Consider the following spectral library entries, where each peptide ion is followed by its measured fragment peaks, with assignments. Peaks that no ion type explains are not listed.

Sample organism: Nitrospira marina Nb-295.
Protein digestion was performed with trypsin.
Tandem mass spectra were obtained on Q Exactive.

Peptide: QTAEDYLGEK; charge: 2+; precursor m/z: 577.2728
173.0916 [16] <int. TA>
187.0710 [4] <int. GE>
201.0864 [21] <int. AE>
202.1182 [15] <a2>
212.1026 [26] <b2-H2O>
213.0867 [13] <b2-NH3>
230.1128 [10] <b2>
245.0762 [12] <int. ED>
251.1022 [5] <int. DY-CO>
258.1442 [28] <y2-H2O>
279.0982 [5] <int. DY>
283.1401 [6] <b3-H2O>
284.1230 [4] <b3-NH3>
315.1670 [5] <y3-H2O>
316.1140 [19] <int. AED>
333.1764 [100] <y3>
412.1815 [5] <b4-H2O>
446.2609 [37] <y4>
527.2087 [36] <b5-H2O>
528.1957 [16] <b5-NH3>
568.2618 [27] <p-H2O^2>
609.3248 [42] <y5>
690.2655 [23] <b6-H2O>
724.3486 [69] <y6>
835.3797 [33] <y7-H2O>
853.3915 [38] <y7>
860.3683 [6] <b8-H2O>
924.4260 [55] <y8>
989.4203 [6] <b9-H2O>
1025.4806 [10] <y9>
Conf.: 99%

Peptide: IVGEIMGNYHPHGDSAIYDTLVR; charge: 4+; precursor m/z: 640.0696
157.0975 [5] <int. VG>
159.0769 [14] <int. SA>
175.1193 [30] <y1>
185.1653 [100] <a2>
187.0719 [22] <int. GE>
213.1602 [34] <b2>
235.1192 [14] <int. HP>
270.1816 [6] <b3>
274.1886 [10] <y2>
279.0973 [10] <int. YD>
286.1405 [13] <int. VGE>
300.1558 [24] <int. GEI>
371.2289 [5] <a4>
387.2710 [18] <y3>
399.2248 [19] <b4>
472.1951 [9] <int. GNYH>
488.3206 [93] <y4>
603.3459 [76] <y5>
766.4113 [81] <y6>
879.4969 [10] <y7>
957.9575 [15] <y17^2>
1023.4855 [13] <y18^2>
1023.9819 [23] <y18^2 13C>
1037.5647 [5] <y9>
1209.6129 [13] <y11>
1443.7352 [26] <y13>
Conf.: 99%

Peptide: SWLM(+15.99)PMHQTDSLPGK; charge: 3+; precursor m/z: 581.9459
155.0809 [3] <int. PG>
159.0913 [14] <imm W>
186.1228 [4] <y2-H2O>
201.1035 [6] <int. PM-CO>
201.1221 [2] <int. SL>
204.1334 [18] <y2>
217.0803 [3] <int. TD>
229.0976 [6] <int. PM>
246.1230 [87] <a2>
261.1256 [9] <int. LM(+15.99)>
266.1244 [4] <int. HQ>
274.1177 [58] <b2>
283.1758 [6] <y3-H2O>
301.1863 [100] <y3>
366.1589 [4] <int. PMH>
387.2018 [10] <b3>
482.1999 [3] <int. HQTD>
494.2191 [4] <int. PMHQ>
501.3019 [7] <y5>
605.7961 [12] <y11^2>
647.3111 [3] <y12-CH4SO^2>
679.3141 [3] <y12^2>
710.2929 [4] <int. PMHQTD>
717.3735 [3] <y7>
828.4115 [3] <y8-NH3>
845.4302 [8] <y8>
1210.5906 [16] <y11>
Conf.: 99%